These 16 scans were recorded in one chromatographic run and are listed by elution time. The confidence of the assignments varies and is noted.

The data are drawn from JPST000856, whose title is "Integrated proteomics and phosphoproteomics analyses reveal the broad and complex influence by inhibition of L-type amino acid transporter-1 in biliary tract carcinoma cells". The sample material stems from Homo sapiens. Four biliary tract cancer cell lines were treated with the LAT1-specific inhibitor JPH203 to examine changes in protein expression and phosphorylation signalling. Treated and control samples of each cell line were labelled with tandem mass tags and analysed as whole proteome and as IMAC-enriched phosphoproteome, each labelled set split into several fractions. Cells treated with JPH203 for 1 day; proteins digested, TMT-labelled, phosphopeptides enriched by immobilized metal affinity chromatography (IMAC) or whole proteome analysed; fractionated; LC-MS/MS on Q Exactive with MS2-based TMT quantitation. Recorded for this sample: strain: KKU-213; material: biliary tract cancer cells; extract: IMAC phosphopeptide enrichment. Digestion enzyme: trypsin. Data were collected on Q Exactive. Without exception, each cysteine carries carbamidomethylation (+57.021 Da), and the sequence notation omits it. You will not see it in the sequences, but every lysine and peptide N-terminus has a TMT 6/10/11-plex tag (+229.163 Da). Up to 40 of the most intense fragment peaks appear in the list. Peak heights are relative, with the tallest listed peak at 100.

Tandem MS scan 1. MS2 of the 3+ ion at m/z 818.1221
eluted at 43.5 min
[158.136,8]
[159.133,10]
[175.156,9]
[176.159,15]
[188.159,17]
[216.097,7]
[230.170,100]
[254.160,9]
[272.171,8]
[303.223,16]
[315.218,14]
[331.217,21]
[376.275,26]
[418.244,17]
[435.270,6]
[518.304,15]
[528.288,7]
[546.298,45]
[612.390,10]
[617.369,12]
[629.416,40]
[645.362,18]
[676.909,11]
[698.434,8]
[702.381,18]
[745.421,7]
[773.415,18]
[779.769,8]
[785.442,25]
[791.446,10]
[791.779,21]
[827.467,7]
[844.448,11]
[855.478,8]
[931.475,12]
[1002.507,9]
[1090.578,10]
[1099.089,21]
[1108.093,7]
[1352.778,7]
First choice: TSQVGAASAPAKES(ph)PRK
Chance of being right: 0.75
Not ruled out: TSQVGAAS(ph)APAKESPRK (0.15)
The doubt is over which residue is modified.
Matched peaks (top candidate): tag ion = 230.170, a1 = 303.223, y3++ = 315.218, b1 = 331.217, y1 = 376.275

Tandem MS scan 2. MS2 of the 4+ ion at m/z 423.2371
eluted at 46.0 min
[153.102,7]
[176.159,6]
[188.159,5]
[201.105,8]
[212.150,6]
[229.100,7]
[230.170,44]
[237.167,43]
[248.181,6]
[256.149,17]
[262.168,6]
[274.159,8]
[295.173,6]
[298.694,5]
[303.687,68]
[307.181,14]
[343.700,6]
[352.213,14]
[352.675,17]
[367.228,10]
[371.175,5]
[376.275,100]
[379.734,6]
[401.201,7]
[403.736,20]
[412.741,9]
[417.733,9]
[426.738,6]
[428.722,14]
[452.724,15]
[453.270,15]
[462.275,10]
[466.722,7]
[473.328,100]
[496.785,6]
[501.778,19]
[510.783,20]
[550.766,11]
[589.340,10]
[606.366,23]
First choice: HRT(ph)PMVSVPK
Chance of being right: 0.99
Calculated monoisotopic mass: 1688.9203 Da
Residues the ladder does not order: V6-V8
Matched peaks: internal-PM-CO = 201.105, internal-PM = 229.100, tag ion = 230.170, y2++ = 237.167, b2++ = 262.168, b3-H3PO4++ = 303.687, b4-H3PO4++ = 352.213, b3++ = 352.675, b1 = 367.228, y1 = 376.275, b4++ = 401.201, b5-H3PO4++ = 417.733, b5++ = 466.722, y2 = 473.328, b7-H3PO4++ = 510.783, b7-H2O++ = 550.766, b3-H3PO4 = 606.366

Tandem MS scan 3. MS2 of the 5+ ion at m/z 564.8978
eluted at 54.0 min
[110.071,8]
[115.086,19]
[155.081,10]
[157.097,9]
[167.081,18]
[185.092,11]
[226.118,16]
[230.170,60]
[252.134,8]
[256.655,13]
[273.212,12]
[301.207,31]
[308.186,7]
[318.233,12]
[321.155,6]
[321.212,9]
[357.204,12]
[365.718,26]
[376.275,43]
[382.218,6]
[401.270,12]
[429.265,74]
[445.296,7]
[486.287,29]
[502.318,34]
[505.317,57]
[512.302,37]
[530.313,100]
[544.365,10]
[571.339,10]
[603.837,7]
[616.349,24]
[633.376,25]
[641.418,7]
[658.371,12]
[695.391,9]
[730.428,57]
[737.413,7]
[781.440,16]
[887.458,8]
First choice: AQTPPGPSLSGSKS(ph)PCPQEK
Chance of being right: 0.50
Not ruled out: AQTPPGPS(ph)LSGSKSPCPQEK (0.15); AQTPPGPSLS(ph)GSKSPCPQEK (0.15); AQTPPGPSLSGS(ph)KSPCPQEK (0.10)
The doubt is over which residue is modified.
Matched peaks (top candidate): internal-PG = 155.081, internal-PS-CO = 157.097, internal-PS-H2O = 167.081, internal-PS = 185.092, internal-PQ = 226.118, tag ion = 230.170, internal-PPG = 252.134, a1 = 273.212, b1 = 301.207, y3-H2O++ = 308.186, y4-NH3++ = 357.204, y4++ = 365.718, y1 = 376.275, a2 = 401.270, b2 = 429.265, internal-SK = 445.296, a3 = 502.318, y2 = 505.317, b3-H2O = 512.302, b3 = 530.313, y3-NH3 = 616.349, y3 = 633.376, y4 = 730.428, b6 = 781.440

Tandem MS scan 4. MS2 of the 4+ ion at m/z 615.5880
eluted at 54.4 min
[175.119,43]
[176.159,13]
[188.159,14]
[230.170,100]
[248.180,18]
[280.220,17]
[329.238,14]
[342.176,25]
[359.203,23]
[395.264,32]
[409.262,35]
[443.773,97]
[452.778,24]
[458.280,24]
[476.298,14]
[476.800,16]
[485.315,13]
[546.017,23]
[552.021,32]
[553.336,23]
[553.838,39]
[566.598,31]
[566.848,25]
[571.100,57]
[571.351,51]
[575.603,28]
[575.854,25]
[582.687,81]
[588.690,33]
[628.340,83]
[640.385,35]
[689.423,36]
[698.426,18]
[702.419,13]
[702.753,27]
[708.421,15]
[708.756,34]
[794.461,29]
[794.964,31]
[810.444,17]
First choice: KTES(ph)PIKLS(ph)PATPSR
Chance of being right: 0.90
Calculated monoisotopic mass: 2458.3206 Da
Residues the ladder does not order: K1-E3, S4-S9, P10-T12, P13-S14
Matched peaks: y1 = 175.119, tag ion = 230.170, y3-NH3 = 342.176, y3 = 359.203, b3++ = 409.262, b4-H3PO4++ = 443.773, y6 = 628.340, y11-H3PO4++ = 689.423, y8-H3PO4 = 810.444

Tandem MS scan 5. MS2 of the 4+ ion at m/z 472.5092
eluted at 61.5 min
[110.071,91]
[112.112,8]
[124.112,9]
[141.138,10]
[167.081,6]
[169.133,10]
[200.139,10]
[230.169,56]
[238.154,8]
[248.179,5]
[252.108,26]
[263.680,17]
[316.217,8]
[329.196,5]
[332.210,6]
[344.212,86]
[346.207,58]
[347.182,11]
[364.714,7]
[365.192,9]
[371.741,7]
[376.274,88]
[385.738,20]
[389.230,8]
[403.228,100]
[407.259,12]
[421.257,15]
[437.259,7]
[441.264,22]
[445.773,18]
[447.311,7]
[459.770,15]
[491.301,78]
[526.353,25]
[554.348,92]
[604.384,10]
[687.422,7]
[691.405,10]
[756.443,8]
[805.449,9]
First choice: NPIHNIPST(ph)LDK
Chance of being right: 0.60
Not ruled out: NPIHNIPS(ph)TLDK (0.40)
The doubt is over which residue is modified.
Matched peaks (top candidate): imm. H = 110.071, tag ion = 230.169, internal-HN = 252.108, a1 = 316.217, b1 = 344.212, b4++ = 346.207, internal-IHN = 365.192, y1 = 376.274, b5++ = 403.228, b2 = 441.264, b6++ = 459.770, y2 = 491.301, a3 = 526.353, b3 = 554.348, y3 = 604.384, y4-H3PO4 = 687.422, b4 = 691.405, b5 = 805.449

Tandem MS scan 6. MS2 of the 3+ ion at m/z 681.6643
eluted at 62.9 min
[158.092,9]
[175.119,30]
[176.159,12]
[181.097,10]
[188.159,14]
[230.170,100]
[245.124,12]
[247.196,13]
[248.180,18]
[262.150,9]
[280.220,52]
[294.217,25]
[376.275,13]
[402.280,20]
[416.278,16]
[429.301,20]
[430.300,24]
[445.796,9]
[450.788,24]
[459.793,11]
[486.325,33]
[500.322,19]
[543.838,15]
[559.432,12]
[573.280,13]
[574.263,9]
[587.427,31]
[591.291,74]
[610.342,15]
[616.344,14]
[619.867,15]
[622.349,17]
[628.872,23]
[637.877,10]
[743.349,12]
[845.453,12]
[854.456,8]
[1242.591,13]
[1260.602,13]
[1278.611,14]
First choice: KPFS(ph)VSST(ph)PTMSR
Chance of being right: 0.50
Not ruled out: KPFSVS(ph)ST(ph)PTMSR (0.20); KPFS(ph)VSS(ph)TPTMSR (0.15); KPFSVS(ph)S(ph)TPTMSR (0.10)
The doubt is over which residue is modified.
Matched peaks (top candidate): y1-NH3 = 158.092, y1 = 175.119, tag ion = 230.170, y2-NH3 = 245.124, y2 = 262.150, b1++ = 294.217, b3++ = 416.278, b4-H3PO4++ = 450.788, b5-H3PO4++ = 500.322, b6-H3PO4++ = 543.838, a1 = 559.432, y5-H2O = 573.280, y5-NH3 = 574.263, b1 = 587.427, y5 = 591.291

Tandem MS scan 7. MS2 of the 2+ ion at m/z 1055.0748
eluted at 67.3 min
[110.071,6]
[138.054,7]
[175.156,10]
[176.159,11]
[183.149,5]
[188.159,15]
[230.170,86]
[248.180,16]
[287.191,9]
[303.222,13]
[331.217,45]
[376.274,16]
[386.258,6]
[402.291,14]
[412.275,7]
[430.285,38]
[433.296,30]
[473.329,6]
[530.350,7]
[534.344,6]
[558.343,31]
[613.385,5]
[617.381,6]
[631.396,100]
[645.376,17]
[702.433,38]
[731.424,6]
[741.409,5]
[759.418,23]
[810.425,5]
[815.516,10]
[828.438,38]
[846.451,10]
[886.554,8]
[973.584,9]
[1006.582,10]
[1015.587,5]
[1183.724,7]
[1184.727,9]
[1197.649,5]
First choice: TVQSNS(ph)PISALAPTGK
Chance of being right: 0.99
Calculated monoisotopic mass: 2108.1284 Da
Residues the ladder does not order: P7-I8
Matched peaks: tag ion = 230.170, a1 = 303.222, b1 = 331.217, y1 = 376.274, a2 = 402.291, b2-H2O = 412.275, b2 = 430.285, y2 = 433.296, a3 = 530.350, y3 = 534.344, b3 = 558.343, y4-H2O = 613.385, a4 = 617.381, y4 = 631.396, b4 = 645.376, y5 = 702.433, a5 = 731.424, b5-H2O = 741.409, b5 = 759.418, y6 = 815.516, b6-H3PO4 = 828.438, y7 = 886.554, y8 = 973.584, y10 = 1183.724, y10 13C = 1184.727

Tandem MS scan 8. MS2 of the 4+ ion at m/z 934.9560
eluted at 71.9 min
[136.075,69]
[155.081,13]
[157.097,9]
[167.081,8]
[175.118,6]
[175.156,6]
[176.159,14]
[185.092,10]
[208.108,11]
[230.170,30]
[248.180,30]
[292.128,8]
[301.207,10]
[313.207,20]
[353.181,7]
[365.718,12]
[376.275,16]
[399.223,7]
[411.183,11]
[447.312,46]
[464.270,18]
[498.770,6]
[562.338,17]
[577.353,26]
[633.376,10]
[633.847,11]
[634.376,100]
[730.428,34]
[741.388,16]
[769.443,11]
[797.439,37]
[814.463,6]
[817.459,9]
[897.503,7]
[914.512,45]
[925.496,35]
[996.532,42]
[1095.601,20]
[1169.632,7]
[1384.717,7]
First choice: AYLGYQAVPSGSSGSLSTSSSSS(ph)PPGTPSPADAK
Chance of being right: 0.25
Not ruled out: AYLGYQAVPS(ph)GSSGSLSTSSSSSPPGTPSPADAK (0.10); AYLGYQAVPSGS(ph)SGSLSTSSSSSPPGTPSPADAK (0.10); AYLGYQAVPSGSSGS(ph)LSTSSSSSPPGTPSPADAK (0.05)
The doubt is over which residue is modified.
Matched peaks (top candidate): imm. Y = 136.075, internal-PG = 155.081, internal-PS-CO = 157.097, internal-PS-H2O = 167.081, internal-PS = 185.092, tag ion = 230.170, internal-YQ = 292.128, b1 = 301.207, internal-PPGT = 353.181, y5++ = 365.718, y1 = 376.275, y2 = 447.312, b2 = 464.270, y3 = 562.338, b3 = 577.353, y4 = 633.376, y11++ = 633.847, b4 = 634.376, y5 = 730.428, a5 = 769.443, b5 = 797.439, y6 = 817.459, a6 = 897.503, y7 = 914.512, b6 = 925.496, b7 = 996.532, b8 = 1095.601, y10 = 1169.632

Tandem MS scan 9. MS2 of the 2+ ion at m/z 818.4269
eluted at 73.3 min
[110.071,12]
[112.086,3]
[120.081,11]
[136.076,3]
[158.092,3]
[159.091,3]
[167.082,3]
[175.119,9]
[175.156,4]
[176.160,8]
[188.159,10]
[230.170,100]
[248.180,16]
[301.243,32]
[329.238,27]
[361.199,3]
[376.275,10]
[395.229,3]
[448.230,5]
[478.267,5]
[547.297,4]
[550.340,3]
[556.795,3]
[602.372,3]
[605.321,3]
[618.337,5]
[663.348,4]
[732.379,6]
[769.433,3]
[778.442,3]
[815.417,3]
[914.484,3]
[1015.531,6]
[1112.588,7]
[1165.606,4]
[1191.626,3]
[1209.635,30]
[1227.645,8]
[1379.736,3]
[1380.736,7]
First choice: VPPTVT(ph)NAVSWR
Chance of being right: 0.95
Calculated monoisotopic mass: 1634.8384 Da
Residues the ladder does not order: P2-T6
Matched peaks: imm. R-NH3 = 112.086, y1-NH3 = 158.092, imm. W = 159.091, y1 = 175.119, tag ion = 230.170, a1 = 301.243, b1 = 329.238, y2 = 361.199, internal-PPTV = 395.229, y3 = 448.230, y4 = 547.297, y10-H3PO4++ = 556.795, y11-H3PO4++ = 605.321, y5 = 618.337, y6 = 732.379, precursor-H3PO4++ = 769.433, y7-H3PO4 = 815.417, y8-H3PO4 = 914.484, y9-H3PO4 = 1015.531, y10-H3PO4 = 1112.588, y11-H3PO4 = 1209.635

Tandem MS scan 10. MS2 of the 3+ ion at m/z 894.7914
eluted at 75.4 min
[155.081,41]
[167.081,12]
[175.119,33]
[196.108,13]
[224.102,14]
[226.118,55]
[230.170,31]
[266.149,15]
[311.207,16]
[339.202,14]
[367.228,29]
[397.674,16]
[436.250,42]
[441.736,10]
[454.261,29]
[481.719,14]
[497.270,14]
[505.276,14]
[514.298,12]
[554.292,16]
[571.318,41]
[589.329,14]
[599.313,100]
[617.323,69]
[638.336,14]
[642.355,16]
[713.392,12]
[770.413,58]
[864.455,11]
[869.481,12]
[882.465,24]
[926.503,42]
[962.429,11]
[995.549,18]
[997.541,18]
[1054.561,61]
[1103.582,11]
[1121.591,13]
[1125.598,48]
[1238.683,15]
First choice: HSYPPALGS(ph)PGALAGAGVGAAGPLER
Chance of being right: 0.99
Calculated monoisotopic mass: 2681.3530 Da
Residues the ladder does not order: P4-A6, G8-A12, P23-E25
Matched peaks: internal-PG = 155.081, y1 = 175.119, internal-PGA = 226.118, tag ion = 230.170, internal-PPA = 266.149, internal-PALG = 339.202, b1 = 367.228, b2-H2O = 436.250, b6++ = 441.736, b2 = 454.261, y4-NH3 = 497.270, y4 = 514.298, y5-NH3 = 554.292, y5 = 571.318, a3 = 589.329, b3-H2O = 599.313, b3 = 617.323, b11-H3PO4++ = 638.336, y6 = 642.355, y7 = 713.392, y8 = 770.413, b6-H2O = 864.455, y9 = 869.481, b6 = 882.465, y10 = 926.503, b7 = 995.549, y11 = 997.541, y12 = 1054.561, b9-H3PO4 = 1121.591, y13 = 1125.598, y14 = 1238.683

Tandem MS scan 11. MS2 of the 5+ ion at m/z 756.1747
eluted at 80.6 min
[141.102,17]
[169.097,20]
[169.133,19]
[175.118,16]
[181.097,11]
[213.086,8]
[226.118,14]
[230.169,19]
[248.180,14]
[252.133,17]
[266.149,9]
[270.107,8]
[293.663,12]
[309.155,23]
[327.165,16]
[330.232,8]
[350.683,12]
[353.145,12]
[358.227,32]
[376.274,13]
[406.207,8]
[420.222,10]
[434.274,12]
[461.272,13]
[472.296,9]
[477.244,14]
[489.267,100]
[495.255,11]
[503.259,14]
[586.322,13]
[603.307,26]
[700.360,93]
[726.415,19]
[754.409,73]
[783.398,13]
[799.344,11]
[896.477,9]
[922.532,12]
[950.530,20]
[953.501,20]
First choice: GAMPPAPVPAGTPAPPGPATMM(ox)PDGTLGLT(ph)PPTTER
Chance of being right: 0.90
Calculated monoisotopic mass: 3775.8227 Da
Residues the ladder does not order: G1-A2, P5-A6, P7-V8, P9-T30, P32-E35
Matched peaks: internal-PA-CO = 141.102, internal-PA = 169.097, y1 = 175.118, internal-PD = 213.086, internal-PAG = 226.118, tag ion = 230.169, internal-PPG = 252.133, internal-PPA = 266.149, internal-PDG = 270.107, internal-PAGT = 327.165, a2 = 330.232, y6++ = 350.683, b2 = 358.227, internal-PAPPG = 420.222, a3 = 461.272, b3 = 489.267, internal-PAGTPA = 495.255, b4 = 586.322, y5 = 603.307, y6 = 700.360, a6 = 726.415, b6 = 754.409, y7-H3PO4 = 783.398, y8-H3PO4 = 896.477, a8 = 922.532, b8 = 950.530, y9-H3PO4 = 953.501

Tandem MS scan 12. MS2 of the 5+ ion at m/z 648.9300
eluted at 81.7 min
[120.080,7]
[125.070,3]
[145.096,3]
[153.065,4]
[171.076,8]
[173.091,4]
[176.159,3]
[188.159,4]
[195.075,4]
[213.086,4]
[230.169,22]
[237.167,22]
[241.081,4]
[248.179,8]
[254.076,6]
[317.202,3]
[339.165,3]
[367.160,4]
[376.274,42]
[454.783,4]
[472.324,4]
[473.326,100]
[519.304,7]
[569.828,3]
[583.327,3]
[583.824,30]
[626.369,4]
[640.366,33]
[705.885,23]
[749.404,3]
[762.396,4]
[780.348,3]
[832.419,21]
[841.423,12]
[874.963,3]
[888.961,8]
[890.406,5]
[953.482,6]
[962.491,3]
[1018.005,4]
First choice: SFSKEELMSS(ph)DLEETAGSTSIPK
Chance of being right: 0.75
Not ruled out: SFSKEELMS(ph)SDLEETAGSTSIPK (0.20)
The doubt is over which residue is modified.
Matched peaks (top candidate): imm. F = 120.080, internal-TA-CO = 145.096, internal-TA = 173.091, tag ion = 230.169, y2++ = 237.167, b1 = 317.202, y1 = 376.274, b4++ = 454.783, y2 = 473.326, b5++ = 519.304, b6++ = 583.824, b7++ = 640.366, b8++ = 705.885, b9++ = 749.404, b11-H3PO4++ = 841.423, b11++ = 890.406, b13-H3PO4++ = 962.491

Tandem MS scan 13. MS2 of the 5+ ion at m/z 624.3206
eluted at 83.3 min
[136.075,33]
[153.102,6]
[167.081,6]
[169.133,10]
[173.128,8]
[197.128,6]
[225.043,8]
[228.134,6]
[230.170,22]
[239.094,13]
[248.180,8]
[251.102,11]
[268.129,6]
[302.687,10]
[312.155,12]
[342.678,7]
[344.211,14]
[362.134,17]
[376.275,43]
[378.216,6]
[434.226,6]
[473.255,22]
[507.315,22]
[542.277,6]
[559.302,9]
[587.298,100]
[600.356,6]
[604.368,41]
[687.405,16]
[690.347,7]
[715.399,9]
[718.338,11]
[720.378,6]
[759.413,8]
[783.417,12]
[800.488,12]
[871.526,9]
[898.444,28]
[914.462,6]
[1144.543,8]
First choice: NENPVDYTVQIPPSTTYAIT(ph)PMK
Chance of being right: 0.99
Calculated monoisotopic mass: 3116.5547 Da
Residues the ladder does not order: P4-V5, Y7-T20
Matched peaks: imm. Y = 136.075, internal-PV-CO = 169.133, internal-PV = 197.128, internal-VQ = 228.134, tag ion = 230.170, y3++ = 302.687, internal-PVD = 312.155, b1 = 344.211, y1 = 376.275, b2 = 473.255, y2 = 507.315, a3 = 559.302, b3 = 587.298, y3 = 604.368, y4-H3PO4 = 687.405, y12-H3PO4++ = 759.413, b5 = 783.417, y5-H3PO4 = 800.488, y6-H3PO4 = 871.526, b6 = 898.444, b8-H2O = 1144.543

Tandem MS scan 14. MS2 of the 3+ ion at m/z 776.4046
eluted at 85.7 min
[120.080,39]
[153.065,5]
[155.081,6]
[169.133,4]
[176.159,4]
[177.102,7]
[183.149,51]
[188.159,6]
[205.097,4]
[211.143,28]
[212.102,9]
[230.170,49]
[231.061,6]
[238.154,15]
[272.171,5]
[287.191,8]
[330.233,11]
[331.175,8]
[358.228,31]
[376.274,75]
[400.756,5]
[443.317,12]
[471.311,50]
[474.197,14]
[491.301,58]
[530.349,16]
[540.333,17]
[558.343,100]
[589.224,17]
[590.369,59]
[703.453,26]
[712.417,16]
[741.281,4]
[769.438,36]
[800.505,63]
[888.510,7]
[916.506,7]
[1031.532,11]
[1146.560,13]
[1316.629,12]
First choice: GALSPGGFDDS(ph)TLPLVDK
Chance of being right: 0.65
Not ruled out: GALSPGGFDDST(ph)LPLVDK (0.35)
The doubt is over which residue is modified.
Matched peaks (top candidate): imm. F = 120.080, internal-PG = 155.081, internal-GF-CO = 177.102, internal-LP-CO = 183.149, internal-GF = 205.097, internal-LP = 211.143, internal-PGG = 212.102, tag ion = 230.170, internal-DD = 231.061, b1 = 287.191, a2 = 330.233, b2 = 358.228, y1 = 376.274, y5++ = 400.756, a3 = 443.317, b3 = 471.311, internal-PGGFD = 474.197, y2 = 491.301, a4 = 530.349, b4-H2O = 540.333, b4 = 558.343, internal-PGGFDD = 589.224, y3 = 590.369, y4 = 703.453, b6 = 712.417, b7 = 769.438, y5 = 800.505, a8 = 888.510, b8 = 916.506, b9 = 1031.532, b10 = 1146.560, b12-H3PO4 = 1316.629

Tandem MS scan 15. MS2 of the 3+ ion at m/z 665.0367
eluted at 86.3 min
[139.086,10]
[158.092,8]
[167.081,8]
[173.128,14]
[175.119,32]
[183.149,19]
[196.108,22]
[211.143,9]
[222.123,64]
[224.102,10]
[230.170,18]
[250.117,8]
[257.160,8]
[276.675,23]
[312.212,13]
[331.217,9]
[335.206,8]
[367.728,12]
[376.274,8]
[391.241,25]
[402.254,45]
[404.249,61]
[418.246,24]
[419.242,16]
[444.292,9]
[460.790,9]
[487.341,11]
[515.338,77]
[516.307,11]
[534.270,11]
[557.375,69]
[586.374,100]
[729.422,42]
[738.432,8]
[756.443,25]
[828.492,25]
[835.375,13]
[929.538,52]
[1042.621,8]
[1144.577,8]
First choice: TALATS(ph)PITVGDLGIVR
Chance of being right: 0.65
Not ruled out: TALAT(ph)SPITVGDLGIVR (0.35)
The doubt is over which residue is modified.
Matched peaks (top candidate): y1-NH3 = 158.092, y1 = 175.119, internal-PI-CO = 183.149, internal-PI = 211.143, tag ion = 230.170, y2-NH3 = 257.160, b1 = 331.217, b2 = 402.254, y4 = 444.292, a3 = 487.341, b3 = 515.338, y5 = 557.375, b4 = 586.374, y7 = 729.422, b6-H3PO4 = 756.443, y8 = 828.492, y9 = 929.538, y10 = 1042.621

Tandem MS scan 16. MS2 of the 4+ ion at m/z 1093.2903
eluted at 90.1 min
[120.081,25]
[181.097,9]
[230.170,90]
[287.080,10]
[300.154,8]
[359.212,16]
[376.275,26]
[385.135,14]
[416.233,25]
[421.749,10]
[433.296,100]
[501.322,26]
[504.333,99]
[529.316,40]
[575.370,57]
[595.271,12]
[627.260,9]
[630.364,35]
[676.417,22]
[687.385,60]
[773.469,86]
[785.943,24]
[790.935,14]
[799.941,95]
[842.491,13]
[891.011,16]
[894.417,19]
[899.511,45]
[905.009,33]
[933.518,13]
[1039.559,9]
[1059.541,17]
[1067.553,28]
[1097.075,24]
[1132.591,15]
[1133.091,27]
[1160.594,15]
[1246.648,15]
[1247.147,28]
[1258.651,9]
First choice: EGITGPPADSSKPIGPDDAIDALSSDFTCGS(ph)PTAAGK
Chance of being right: 0.99
Calculated monoisotopic mass: 4369.1281 Da
Residues the ladder does not order: P6-D9, S10-K12, P13-I14, P16-D17, I20-D21, A22-S31
Matched peaks: imm. F = 120.081, tag ion = 230.170, internal-DAI = 300.154, b1 = 359.212, y1 = 376.275, internal-GPDD = 385.135, b2 = 416.233, y7-H3PO4++ = 421.749, y2 = 433.296, a3 = 501.322, y3 = 504.333, b3 = 529.316, y4 = 575.370, internal-PIGPDD = 595.271, internal-PDDAID = 627.260, b4 = 630.364, y5 = 676.417, b5 = 687.385, y6 = 773.469, b12-H2O++ = 790.935, b12++ = 799.941, y7-H3PO4 = 842.491, y8-H3PO4 = 899.511, b14++ = 905.009, b15++ = 933.518, b17++ = 1039.559, y9-H3PO4 = 1059.541, b9 = 1067.553, b18++ = 1097.075, b19++ = 1132.591, b19++ 13C = 1133.091, y10-H3PO4 = 1160.594, b21++ = 1246.648, b21++ 13C = 1247.147